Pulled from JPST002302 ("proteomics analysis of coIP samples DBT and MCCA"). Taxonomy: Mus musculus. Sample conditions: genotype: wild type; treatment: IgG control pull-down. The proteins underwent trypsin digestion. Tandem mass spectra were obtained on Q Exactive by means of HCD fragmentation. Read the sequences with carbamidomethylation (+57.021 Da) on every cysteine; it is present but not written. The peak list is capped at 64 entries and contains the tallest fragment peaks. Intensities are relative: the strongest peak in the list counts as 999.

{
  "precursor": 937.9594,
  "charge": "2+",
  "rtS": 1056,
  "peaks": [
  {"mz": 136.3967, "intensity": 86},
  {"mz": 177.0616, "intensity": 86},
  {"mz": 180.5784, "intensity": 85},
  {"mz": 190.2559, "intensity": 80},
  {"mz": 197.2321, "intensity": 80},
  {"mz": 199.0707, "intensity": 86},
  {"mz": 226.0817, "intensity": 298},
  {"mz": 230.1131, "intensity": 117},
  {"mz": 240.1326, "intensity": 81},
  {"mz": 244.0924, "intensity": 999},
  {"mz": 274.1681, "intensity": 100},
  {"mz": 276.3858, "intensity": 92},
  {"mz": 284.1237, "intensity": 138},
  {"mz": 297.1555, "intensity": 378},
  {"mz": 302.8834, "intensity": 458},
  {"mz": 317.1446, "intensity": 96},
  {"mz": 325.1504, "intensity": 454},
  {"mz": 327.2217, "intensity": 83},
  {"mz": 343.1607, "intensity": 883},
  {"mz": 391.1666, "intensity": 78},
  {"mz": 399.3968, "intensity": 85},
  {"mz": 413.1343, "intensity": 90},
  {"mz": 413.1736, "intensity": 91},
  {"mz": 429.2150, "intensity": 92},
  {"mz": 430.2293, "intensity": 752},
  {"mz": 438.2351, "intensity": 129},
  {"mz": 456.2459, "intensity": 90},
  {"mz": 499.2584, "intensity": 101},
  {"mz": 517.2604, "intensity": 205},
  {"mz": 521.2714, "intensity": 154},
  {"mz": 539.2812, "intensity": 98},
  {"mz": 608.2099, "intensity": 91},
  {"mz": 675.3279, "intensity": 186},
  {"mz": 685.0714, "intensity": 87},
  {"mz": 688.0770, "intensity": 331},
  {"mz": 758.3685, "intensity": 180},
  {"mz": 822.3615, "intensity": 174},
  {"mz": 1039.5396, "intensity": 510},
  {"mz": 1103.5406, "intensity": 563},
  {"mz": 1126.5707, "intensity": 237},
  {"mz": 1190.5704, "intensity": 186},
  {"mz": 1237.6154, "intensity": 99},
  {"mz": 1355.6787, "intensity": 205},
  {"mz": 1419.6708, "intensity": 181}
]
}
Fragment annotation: 430.2293 -> y4, 517.2604 -> y5 +S, 675.3279 -> y7 +SA, 822.3615 -> y8 +M(+15.99), 1103.5406 -> y11 +PAI, 1190.5704 -> y12 +S, 1419.6708 -> y14 +TQ, 244.0924 -> b2 +EN, 343.1607 -> b3 +V, 456.2459 -> b4 +L, 1039.5396 -> y11-CH4SO, 1126.5707 -> y12-CH4SO, 1355.6787 -> y14-CH4SO, 758.3685 -> y15-NH3^2, 226.0817 -> b2-H2O, 325.1504 -> b3-H2O, 438.2351 -> b4-H2O, 539.2812 -> b5-H2O, 230.1131 -> internal TQ, 284.1237 -> internal PGE, 317.1446 -> internal TQS, 429.2150 -> internal PAIM(+15.99)
Leading candidate: ENVLTQSPAIM(+15.99)SASPGEK, confident
Formula: C78H131N21O30S; Theoretical neutral mass: 1873.9091 Da; Matched intensity: 70%; Bonds covered: 9 of 17; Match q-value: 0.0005; Order not fixed by the main ion series: E1-N2, T5-Q6, P8-I10, S12-A13, P15-K18